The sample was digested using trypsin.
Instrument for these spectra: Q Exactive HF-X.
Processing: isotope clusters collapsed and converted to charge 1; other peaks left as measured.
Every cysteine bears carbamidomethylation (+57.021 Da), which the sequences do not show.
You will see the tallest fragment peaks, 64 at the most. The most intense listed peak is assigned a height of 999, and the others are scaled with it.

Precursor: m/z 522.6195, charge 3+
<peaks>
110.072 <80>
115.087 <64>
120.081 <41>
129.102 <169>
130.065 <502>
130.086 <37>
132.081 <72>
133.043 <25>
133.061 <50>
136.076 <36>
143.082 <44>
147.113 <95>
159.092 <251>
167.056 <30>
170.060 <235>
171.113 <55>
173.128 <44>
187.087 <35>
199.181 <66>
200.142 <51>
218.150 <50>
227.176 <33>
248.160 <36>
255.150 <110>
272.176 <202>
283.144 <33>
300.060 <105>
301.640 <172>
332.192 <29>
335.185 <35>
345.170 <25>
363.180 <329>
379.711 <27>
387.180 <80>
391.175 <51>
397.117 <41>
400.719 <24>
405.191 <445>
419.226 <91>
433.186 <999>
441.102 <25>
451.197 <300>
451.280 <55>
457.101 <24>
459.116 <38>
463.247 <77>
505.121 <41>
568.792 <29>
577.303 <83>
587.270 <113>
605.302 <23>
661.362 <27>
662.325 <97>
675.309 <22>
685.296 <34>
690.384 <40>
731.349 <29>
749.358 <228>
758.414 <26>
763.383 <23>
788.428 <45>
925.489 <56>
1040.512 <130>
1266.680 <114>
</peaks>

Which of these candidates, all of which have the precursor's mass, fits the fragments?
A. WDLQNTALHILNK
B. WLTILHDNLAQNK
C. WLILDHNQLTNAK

Candidate C: WLILDHNQLTNAK. Matched b and y fragment ions: 2 for A, 3 for B and 10 for C.

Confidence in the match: 99%
Peak annotations:
y1 147.113
y2 218.150
y3 332.192
y7 788.428
y8 925.489
y8^2+ 463.247
y9 1040.512
y10^2+ 577.303
y11 1266.680
y12^2+ 690.384
y1-H2O 129.102
y1-NH3 130.086
y2-H2O 200.142
y10-NH3^2+ 568.792
a2 272.176
H immonium 110.072
W immonium 159.092